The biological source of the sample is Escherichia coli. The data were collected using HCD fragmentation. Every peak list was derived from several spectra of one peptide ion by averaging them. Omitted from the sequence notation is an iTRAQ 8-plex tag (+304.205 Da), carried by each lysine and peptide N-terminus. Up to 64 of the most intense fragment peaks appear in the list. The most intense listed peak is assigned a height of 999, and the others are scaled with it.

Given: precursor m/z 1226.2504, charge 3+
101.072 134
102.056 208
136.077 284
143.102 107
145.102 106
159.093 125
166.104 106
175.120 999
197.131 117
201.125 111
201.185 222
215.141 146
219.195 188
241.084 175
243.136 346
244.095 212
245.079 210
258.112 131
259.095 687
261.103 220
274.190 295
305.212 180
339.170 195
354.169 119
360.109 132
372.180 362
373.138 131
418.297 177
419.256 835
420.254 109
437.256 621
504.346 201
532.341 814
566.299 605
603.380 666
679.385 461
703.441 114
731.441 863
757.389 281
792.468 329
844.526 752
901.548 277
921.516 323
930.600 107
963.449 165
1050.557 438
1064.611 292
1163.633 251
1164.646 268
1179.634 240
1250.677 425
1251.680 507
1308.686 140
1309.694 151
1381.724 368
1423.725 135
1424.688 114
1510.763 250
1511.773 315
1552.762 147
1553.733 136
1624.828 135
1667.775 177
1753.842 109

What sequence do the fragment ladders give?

The precursor has m/z 1226.2504 and charge 3+, which gives a neutral mass of 3675.729 Da.

y series (read from the C-terminus; start 19.018, water plus a proton):
y1 175.120: +156.102 = R
y2 274.190: +99.070 = V
y3 437.256: +163.066 = Y
y4 566.299: +129.043 = E
y5 679.385: +113.086 = L/I
y6 792.468: +113.083 = L/I
y7 921.516: +129.048 = E
y8 1050.557: +129.041 = E
y9 1163.633: +113.076 = L/I
y10 1250.677: +87.044 = S
y11 1381.724: +131.047 = M
y12 1510.763: +129.039 = E
Subtract the last y ion from the whole peptide (MH+): 2165.97 = an unresolved gap

The b series goes from the N-terminus, and its starting value is a proton (1.007):
b1 419.256: +418.249 = N with the terminal +304.21
b2 532.341: +113.085 = L/I
b3 603.380: +71.039 = A
b4 731.441: +128.061 = Q
b5 844.526: +113.085 = L/I
b6 901.548: +57.022 = G
b7 1064.611: +163.063 = Y
b8 1179.634: +115.023 = D
b9 1308.686: +129.052 = E
b10 1423.725: +115.039 = D
b11 1552.762: +129.037 = E
b12 1667.775: +115.013 = D

Across the two ladders, b 1667.775 to the complement of y 1510.763: 499.21 = an unresolved gap

Partial sequence: NLAQLGYDEDED[gap 499.21]EMSLEELLEYVR. L = Leu or Ile.

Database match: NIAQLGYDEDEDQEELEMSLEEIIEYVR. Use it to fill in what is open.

QEEL weighs 499.228, for the gap of 499.21.
Calculated mass 3675.729 Da; observed 3675.729 Da.

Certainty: 99%
Peaks accounted for:
175.120 → y1
274.190 → y2
437.256 → y3
566.299 → y4
679.385 → y5
792.468 → y6
921.516 → y7
1050.557 → y8
1163.633 → y9
1250.677 → y10
1381.724 → y11
1510.763 → y12
419.256 → b1
532.341 → b2
603.380 → b3
731.441 → b4
844.526 → b5
901.548 → b6
1064.611 → b7
1179.634 → b8
1308.686 → b9
1423.725 → b10
1552.762 → b11
1667.775 → b12
504.346 → a2
703.441 → a4
201.125 → int. SL
215.141 → int. EL-CO
241.084 → int. EE-H2O
243.136 → int. EL
244.095 → int. DQ
245.079 → int. DE
258.112 → int. QE
259.095 → int. EE
354.169 → int. EEL-H2O
360.109 → int. DED
372.180 → int. EEL
373.138 → int. EDQ
101.072 → immonium Q
102.056 → immonium E
136.077 → immonium Y
305.212 → cleaved tag
420.254 → b1 13C
1164.646 → y9 13C
1251.680 → y10 13C
1309.694 → b9 13C
1511.773 → y12 13C